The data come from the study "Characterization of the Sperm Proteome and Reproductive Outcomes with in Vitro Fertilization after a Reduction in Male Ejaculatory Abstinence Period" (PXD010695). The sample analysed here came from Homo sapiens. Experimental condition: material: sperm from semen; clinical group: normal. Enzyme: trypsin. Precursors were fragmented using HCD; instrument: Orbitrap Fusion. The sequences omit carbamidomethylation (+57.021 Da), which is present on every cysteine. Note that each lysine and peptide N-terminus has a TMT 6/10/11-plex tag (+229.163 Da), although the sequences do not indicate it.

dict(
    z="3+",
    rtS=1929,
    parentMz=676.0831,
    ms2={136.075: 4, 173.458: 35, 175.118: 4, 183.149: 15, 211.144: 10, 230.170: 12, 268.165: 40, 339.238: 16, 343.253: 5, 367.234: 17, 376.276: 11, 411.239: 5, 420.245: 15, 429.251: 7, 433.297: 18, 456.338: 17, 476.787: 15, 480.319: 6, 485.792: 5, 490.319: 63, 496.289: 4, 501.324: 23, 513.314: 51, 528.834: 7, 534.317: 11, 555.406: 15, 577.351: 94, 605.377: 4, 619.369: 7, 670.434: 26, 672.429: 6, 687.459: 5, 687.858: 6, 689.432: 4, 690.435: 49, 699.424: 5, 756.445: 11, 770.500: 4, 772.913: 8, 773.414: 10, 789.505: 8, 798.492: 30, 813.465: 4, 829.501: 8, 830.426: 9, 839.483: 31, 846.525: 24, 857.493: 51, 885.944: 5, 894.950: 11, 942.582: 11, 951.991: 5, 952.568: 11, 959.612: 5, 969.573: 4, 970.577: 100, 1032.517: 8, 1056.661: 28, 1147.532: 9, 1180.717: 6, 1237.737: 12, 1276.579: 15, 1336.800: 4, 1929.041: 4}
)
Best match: GLTPTGTLPLGVLSGGK, probability 0.99
Modified residues: only the fixed ones; Elemental formula: C86[13C]8H162N20[15N]2O26; Intensity explained: 64%; Bond coverage: 13 of 16; From protein: Serine/threonine-protein phosphatase 2B catalytic subunit gamma isoform (PPP3CC, P48454); Protein positions: 419-435; Organism: Homo sapiens; Precursor neutral mass: 2025.227 Da
What each peak is:
m/z 376.276: y(1)
m/z 433.297: y(2)
m/z 490.319: y(3)
m/z 577.351: y(4)
m/z 690.435: y(5)
m/z 789.505: y(6)
m/z 846.525: y(7)
m/z 959.612: y(8)
m/z 1056.661: y(9)
m/z 528.834: y(9)++
m/z 501.324: b(3)
m/z 699.424: b(5)
m/z 756.445: b(6)
m/z 857.493: b(7)
m/z 970.577: b(8)
m/z 1180.717: b(10)
m/z 1237.737: b(11)
m/z 1336.800: b(12)
m/z 672.429: y(5)-H2O
m/z 829.501: y(7)-NH3
m/z 942.582: y(8)-NH3
m/z 839.483: b(7)-H2O
m/z 952.568: b(8)-H2O
m/z 183.149: internal-LP-CO
m/z 211.144: internal-LP
m/z 268.165: internal-PLG
m/z 367.234: internal-PLGV
m/z 480.319: internal-PLGVL
m/z 230.170: tag ion
Likely co-fragmented peptide: ILVDQIEDGIQTTYRPDPQLR [z=4] - y(1) 175.118, b(2) 456.338, y(4) 513.314, b(3) 555.406, b(4) 670.434, b(5) 798.492